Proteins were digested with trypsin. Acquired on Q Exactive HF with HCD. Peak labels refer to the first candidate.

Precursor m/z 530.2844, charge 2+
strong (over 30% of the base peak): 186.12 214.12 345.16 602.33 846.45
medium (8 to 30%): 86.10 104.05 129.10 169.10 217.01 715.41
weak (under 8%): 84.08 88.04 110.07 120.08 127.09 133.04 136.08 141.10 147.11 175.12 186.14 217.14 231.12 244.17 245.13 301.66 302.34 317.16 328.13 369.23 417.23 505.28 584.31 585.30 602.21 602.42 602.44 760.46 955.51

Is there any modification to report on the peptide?
No, none to report.

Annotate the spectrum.
y1 = 175.12; y5 = 505.28; y6 = 602.33; y6 2+ = 301.66; y7 = 715.41; y8 = 846.45; b2 = 214.12; b3 = 345.16; y6-H2O = 584.31; y6-NH3 = 585.30; b3-NH3 = 328.13; a2 = 186.12; a3 = 317.16; PA-CO internal = 141.10; PA internal = 169.10; MI-CO internal = 217.14; VM internal = 231.12; MI internal = 245.13; L/I immonium = 86.10; M immonium = 104.05

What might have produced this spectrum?
1. NVMIPATTGR (99%)

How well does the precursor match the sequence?
The m/z should be 530.2844 in theory, so the error is 0.0 ppm.

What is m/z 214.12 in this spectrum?
What appears at m/z 214.12 is b2, namely the first 2 residues (NV), charge 1+.

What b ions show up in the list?
b2 and b3.

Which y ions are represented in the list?
y1, y5, y6, y7 and y8.